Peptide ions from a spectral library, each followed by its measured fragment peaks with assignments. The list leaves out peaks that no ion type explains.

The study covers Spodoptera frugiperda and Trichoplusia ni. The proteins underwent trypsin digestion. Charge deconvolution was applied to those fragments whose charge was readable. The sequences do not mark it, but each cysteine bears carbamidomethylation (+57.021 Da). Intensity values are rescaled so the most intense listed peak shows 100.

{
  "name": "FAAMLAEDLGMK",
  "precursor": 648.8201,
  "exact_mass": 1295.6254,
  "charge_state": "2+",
  "mz": [120.08, 129.10, 130.09, 143.12, 147.11, 157.13, 171.11, 175.09, 185.13, 191.12, 201.09, 201.12, 203.08, 217.14, 219.11, 229.12, 245.08, 245.13, 274.12, 278.15, 286.14, 290.15, 314.17, 316.11, 316.17, 335.17, 387.21, 393.19, 421.19, 429.20, 448.26, 563.29, 674.32, 692.33, 745.35, 763.36, 876.45, 1007.49, 1078.53, 1149.56],
  "rel": [100, 13, 7, 2, 15, 3, 2, 10, 4, 54, 2, 4, 10, 7, 78, 2, 3, 9, 6, 7, 4, 58, 2, 8, 7, 23, 3, 2, 2, 6, 29, 13, 3, 15, 2, 42, 34, 14, 19, 6],
  "label": ["imm F", "y1-H2O", "y1-NH3", "int LG-CO", "y1", "int LA-CO", "int LG", "int AM-CO", "int LA", "a2", "int AE", "int DL-CO", "int AM", "int ML-CO", "b2", "int DL", "int ED", "int ML", "int AAM", "y2", "int DLG", "b3", "int LAE", "int AED", "int AML", "y3", "int AAML", "a4", "b4", "int LAED", "y4", "y5", "y6-H2O", "y6", "y7-H2O", "y7", "y8", "y9", "y10", "y11"]
}
P(correct): 99%

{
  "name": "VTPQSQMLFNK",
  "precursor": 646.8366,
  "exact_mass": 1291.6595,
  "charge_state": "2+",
  "mz": [120.08, 129.10, 130.09, 147.11, 173.13, 201.12, 244.13, 261.16, 313.15, 347.14, 373.19, 391.20, 408.22, 441.21, 460.22, 521.31, 572.25, 652.35, 780.41, 867.44, 977.49, 978.47, 995.50, 1075.53, 1092.55],
  "rel": [41, 100, 29, 54, 75, 39, 16, 54, 19, 20, 15, 8, 41, 24, 14, 20, 21, 18, 8, 75, 12, 21, 22, 28, 87],
  "label": ["imm F", "y1-H2O", "y1-NH3", "y1", "a2", "b2", "y2-NH3", "y2", "int PQS", "int SQM", "int QML", "y3-NH3", "y3", "int PQSQ", "int SQML", "y4", "int PQSQM", "y5", "y6", "y7", "y8-H2O", "y8-NH3", "y8", "y9-NH3", "y9"]
}
P(correct): 99%